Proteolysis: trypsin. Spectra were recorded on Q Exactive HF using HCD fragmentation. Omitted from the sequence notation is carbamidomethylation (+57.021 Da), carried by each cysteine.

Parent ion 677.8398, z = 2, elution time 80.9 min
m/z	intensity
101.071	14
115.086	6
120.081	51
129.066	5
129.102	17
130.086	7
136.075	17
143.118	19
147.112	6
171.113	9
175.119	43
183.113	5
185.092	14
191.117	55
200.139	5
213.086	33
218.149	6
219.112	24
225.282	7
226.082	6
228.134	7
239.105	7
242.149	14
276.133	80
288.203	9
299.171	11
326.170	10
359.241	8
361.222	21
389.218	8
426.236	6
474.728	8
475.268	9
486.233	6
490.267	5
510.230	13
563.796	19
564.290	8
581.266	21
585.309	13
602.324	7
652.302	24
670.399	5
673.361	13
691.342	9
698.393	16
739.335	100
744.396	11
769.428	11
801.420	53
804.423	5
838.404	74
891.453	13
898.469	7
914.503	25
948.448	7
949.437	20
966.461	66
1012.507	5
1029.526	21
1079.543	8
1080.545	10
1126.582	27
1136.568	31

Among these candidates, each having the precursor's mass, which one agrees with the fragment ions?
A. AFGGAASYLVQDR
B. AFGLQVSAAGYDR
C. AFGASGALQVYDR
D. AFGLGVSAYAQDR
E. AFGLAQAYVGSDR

B fits best.

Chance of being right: 0.99
Assigned peaks: 739.335 -> y7+, 276.133 -> b3+, 838.404 -> y8+, 966.461 -> y9+, 191.117 -> a2+, 120.081 -> Imm-F, 175.119 -> y1+, 1136.568 -> y11+, 219.112 -> b2+, 652.302 -> y6+, 581.266 -> y5+, 361.222 -> a4+, 949.437 -> y9-NH3+, 143.118 -> int. GL-CO, 136.075 -> Imm-Y, 242.149 -> int. LQ, 101.071 -> Imm-Q, 510.230 -> y4+, 299.171 -> int. GLQ, 1080.545 -> y10+ 13C, 171.113 -> int. GL, 474.728 -> y9-H2O++, 1079.543 -> y10+, 389.218 -> b4+, 948.448 -> y9-H2O+
Likely interfering peptide: AGVPDLGAAQDLAR, charge 2, m/z 677.36; its peaks: 129.066 -> b2+, 228.134 -> b3+, 359.241 -> y3+, 602.324 -> y5+, 673.361 -> y6+, 744.396 -> y7+, 801.420 -> y8+, 914.503 -> y9+, 1029.526 -> y10+, 1126.582 -> y11+